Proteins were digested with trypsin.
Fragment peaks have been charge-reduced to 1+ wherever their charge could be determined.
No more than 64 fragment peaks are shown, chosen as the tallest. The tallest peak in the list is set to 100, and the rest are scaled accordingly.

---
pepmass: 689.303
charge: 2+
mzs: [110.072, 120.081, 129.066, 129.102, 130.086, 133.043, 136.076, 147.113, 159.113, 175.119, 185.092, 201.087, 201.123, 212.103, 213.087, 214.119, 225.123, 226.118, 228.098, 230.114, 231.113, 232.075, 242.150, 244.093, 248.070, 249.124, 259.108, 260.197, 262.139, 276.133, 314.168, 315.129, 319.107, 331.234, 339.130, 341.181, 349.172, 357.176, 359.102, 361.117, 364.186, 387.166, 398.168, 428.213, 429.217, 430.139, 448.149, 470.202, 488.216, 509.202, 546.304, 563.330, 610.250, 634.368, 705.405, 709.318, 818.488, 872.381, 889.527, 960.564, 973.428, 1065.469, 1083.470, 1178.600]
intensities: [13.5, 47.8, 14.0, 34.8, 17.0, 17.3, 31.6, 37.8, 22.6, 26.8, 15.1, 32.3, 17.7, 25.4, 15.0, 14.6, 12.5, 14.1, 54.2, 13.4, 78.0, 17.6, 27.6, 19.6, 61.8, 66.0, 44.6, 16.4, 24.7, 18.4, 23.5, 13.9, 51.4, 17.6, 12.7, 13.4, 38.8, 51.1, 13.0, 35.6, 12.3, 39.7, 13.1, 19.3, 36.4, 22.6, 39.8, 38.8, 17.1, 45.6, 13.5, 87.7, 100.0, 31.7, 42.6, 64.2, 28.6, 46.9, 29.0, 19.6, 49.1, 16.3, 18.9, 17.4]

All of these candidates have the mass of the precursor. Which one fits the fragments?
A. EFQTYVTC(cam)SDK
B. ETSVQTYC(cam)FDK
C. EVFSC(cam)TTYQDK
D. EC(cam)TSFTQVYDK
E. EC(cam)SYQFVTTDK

Answer: A, EFQTYVTC(cam)SDK.

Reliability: 99%
Assigned peaks:
- 120.081: imm. F
- 129.102: y1-H2O
- 130.086: y1-NH3
- 133.043: imm. C(cam)
- 136.076: imm. Y
- 147.113: y1
- 249.124: a2
- 259.108: b2-H2O
- 262.139: y2
- 349.172: y3
- 364.186: TYV internal
- 387.166: b3-H2O
- 488.216: b4-H2O
- 509.202: y4
- 610.250: y5
- 709.318: y6
- 872.381: y7
- 973.428: y8
- 1083.470: y9-H2O